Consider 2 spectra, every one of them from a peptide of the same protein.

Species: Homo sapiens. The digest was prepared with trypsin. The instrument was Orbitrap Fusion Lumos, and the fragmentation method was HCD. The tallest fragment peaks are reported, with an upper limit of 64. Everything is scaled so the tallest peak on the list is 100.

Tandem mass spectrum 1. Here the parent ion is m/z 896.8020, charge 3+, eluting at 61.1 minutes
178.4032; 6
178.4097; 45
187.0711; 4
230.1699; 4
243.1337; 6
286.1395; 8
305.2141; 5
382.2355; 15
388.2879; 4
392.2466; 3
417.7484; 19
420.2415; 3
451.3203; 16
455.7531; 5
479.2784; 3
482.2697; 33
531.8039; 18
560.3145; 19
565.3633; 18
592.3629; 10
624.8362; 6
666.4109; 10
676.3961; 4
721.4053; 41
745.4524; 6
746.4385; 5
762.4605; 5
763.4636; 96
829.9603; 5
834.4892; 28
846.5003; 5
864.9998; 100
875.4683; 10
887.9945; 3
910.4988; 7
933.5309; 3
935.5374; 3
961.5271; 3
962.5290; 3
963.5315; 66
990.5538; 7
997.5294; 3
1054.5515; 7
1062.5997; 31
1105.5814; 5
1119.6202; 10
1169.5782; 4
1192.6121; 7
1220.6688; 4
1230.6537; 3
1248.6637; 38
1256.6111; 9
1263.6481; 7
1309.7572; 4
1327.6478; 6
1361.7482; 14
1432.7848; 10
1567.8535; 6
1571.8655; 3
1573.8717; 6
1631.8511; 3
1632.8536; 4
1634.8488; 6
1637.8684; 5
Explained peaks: 451.3203 (y1) | 565.3633 (y2) | 666.4109 (y3) | 763.4636 (y4) | 382.2355 (y4 2+) | 910.4988 (y5) | 455.7531 (y5 2+) | 997.5294 (y6) | 1054.5515 (y7) | 1169.5782 (y8) | 1256.6111 (y9) | 1327.6478 (y10) | 392.2466 (b1) | 479.2784 (b2) | 592.3629 (b3) | 721.4053 (b4) | 834.4892 (b5) | 963.5315 (b6) | 1062.5997 (b7) | 1119.6202 (b8) | 1248.6637 (b9) | 1361.7482 (b10) | 1432.7848 (b11) | 1634.8488 (b13) | 745.4524 (y4-H2O) | 746.4385 (y4-NH3) | 846.5003 (y5-CH4SO) | 933.5309 (y6-CH4SO) | 990.5538 (y7-CH4SO) | 1105.5814 (y8-CH4SO) | 1192.6121 (y9-CH4SO) | 1263.6481 (y10-CH4SO) | 1230.6537 (b9-H2O) | 935.5374 (a6) | 1220.6688 (a9) | 875.4683 (precursor-CH4SO 3+) | 187.0711 (int GE) | 243.1337 (int LE) | 286.1395 (int EVG) | 305.2141 (tag ion)
Best candidate: [TMTpro]-SSLELEVGEIASDGSM[Oxidation]PTNK[TMTpro] 99%

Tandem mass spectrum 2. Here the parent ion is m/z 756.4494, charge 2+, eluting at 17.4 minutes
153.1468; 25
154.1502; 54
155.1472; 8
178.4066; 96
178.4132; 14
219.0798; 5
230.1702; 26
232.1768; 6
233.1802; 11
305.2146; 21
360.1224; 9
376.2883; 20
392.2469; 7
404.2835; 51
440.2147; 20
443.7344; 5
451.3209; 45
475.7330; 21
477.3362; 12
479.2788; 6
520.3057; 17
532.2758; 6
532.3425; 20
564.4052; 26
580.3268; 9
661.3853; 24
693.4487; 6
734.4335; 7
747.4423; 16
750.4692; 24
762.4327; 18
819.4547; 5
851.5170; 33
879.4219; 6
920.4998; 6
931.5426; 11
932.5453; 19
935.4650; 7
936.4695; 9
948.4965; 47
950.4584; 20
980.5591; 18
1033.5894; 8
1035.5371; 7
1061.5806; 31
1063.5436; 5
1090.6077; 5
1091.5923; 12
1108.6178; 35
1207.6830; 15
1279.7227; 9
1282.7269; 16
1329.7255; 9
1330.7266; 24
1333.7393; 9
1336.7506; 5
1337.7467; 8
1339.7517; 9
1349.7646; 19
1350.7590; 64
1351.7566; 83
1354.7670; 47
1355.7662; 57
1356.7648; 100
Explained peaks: 451.3209 (y1) | 564.4052 (y2) | 693.4487 (y3) | 750.4692 (y4) | 851.5170 (y5) | 980.5591 (y6) | 1108.6178 (y7) | 404.2835 (b1) | 532.3425 (b2) | 661.3853 (b3) | 762.4327 (b4) | 819.4547 (b5) | 948.4965 (b6) | 1061.5806 (b7) | 1090.6077 (y7-H2O) | 1091.5923 (y7-NH3) | 376.2883 (a1) | 734.4335 (a4) | 920.4998 (a6) | 1033.5894 (a7) | 747.4423 (precursor-H2O 2+) | 305.2146 (tag ion)
Best candidate: [TMTpro]-VQETGEIK[TMTpro] 99%

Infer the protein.
Intermembrane lipid transfer protein VPS13C (VPS13C, Q709C8).